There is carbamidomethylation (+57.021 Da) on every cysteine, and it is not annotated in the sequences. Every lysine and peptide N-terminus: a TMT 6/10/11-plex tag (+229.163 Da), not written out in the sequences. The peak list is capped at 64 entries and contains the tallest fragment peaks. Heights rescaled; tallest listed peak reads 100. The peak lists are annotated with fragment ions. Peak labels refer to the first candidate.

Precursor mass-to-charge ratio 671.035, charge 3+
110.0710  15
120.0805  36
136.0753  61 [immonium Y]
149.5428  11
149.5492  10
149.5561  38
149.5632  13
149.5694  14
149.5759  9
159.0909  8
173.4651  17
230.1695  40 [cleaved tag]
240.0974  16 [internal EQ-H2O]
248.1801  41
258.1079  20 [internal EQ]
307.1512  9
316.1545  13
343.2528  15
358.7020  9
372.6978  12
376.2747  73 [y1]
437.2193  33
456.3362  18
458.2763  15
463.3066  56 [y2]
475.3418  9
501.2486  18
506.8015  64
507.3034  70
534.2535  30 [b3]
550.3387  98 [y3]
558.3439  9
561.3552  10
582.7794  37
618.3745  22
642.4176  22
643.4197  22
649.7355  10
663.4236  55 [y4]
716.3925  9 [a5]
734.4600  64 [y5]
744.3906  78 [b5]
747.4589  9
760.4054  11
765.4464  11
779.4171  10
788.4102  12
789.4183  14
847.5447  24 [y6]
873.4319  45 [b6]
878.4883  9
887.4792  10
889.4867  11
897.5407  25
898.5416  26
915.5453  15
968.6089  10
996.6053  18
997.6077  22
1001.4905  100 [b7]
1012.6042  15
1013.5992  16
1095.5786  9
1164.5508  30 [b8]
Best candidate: GCSPIEQYLALSSK (confidence 0.99)
Molecular formula: C83[13C]8H149N19[15N]2O27S | Share of listed intensity explained: 48% | Bond coverage: 10 of 13 | Source protein: AP-2 complex subunit alpha (CTHT_0005520, G0RY58) | Measured neutral mass: 2010.083 Da

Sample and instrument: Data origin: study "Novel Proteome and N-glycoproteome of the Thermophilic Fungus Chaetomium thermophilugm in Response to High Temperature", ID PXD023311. Source species: Thermochaetoides thermophila. Conditions of this sample: strain: CGMCC 3.17990; material: mycelium; medium: CCM medium; time: 3 days growth; temperature: 30, 50 and 55 °C mixed in one TMT set; fraction: 16. The peptides come from proteins digested with trypsin. Spectra were acquired by HCD fragmentation; the instrument was Q Exactive Plus.